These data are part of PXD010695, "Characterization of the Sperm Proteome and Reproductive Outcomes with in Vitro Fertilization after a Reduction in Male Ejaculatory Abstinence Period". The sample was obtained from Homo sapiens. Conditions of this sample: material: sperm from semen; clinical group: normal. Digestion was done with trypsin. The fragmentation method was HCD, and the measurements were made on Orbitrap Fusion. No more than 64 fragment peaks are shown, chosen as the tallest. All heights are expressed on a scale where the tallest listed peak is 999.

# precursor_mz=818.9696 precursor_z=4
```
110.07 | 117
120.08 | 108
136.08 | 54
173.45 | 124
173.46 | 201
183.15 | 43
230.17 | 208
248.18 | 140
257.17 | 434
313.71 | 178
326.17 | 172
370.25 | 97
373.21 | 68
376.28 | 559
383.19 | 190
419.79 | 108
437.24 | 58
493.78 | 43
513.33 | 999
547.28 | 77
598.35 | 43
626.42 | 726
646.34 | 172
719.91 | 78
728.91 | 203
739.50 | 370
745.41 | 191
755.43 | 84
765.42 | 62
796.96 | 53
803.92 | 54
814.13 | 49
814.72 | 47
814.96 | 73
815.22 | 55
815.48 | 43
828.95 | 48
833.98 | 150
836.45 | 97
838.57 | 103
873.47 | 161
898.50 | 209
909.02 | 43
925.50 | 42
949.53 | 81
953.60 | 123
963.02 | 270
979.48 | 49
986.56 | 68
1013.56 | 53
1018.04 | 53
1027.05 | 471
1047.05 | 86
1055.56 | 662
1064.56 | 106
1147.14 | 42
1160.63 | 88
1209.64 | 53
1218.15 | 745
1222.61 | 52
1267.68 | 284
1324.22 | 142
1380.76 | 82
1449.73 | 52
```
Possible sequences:
1. [TMT6plex]-GMEVVQLNLSRPIEEQGPLDVIIHK[TMT6plex]: 0.99
Formula: C140[13C]8H248N36[15N]2O42S | Share of listed intensity explained: 82% | Cleavages seen: 17 of 24 | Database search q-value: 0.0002 | Observed mass: 3271.849 Da | Order taken from the database: G1-E3, N8-R11, P12-I13, P18-L19
Matched peaks: immonium H at 110.07 | tag ion at 230.17 | y2++ at 257.17 | y3++ at 313.71 | int PLD at 326.17 | y4++ at 370.25 | y1 at 376.28 | int GPLD at 383.19 | y5++ at 419.79 | y2 at 513.33 | b3 at 547.28 | y3 at 626.42 | b4 at 646.34 | b11-H2O++ at 719.91 | b11++ at 728.91 | y4 at 739.50 | b5 at 745.41 | precursor-NH3++++ at 814.72 | precursor-NH3++++ iso1 at 814.96 | precursor-NH3++++ iso2 at 815.22 | b13++ at 833.98 | y5 at 838.57 | b6 at 873.47 | b14++ at 898.50 | y14++ at 909.02 | y6 at 953.60 | b15++ at 963.02 | b7 at 986.56 | b16-H2O++ at 1018.04 | b16++ at 1027.05 | b17-NH3++ at 1047.05 | b17++ at 1055.56 | b19++ at 1160.63 | b20++ at 1218.15 | b21++ at 1267.68 | b22++ at 1324.22 | b23++ at 1380.76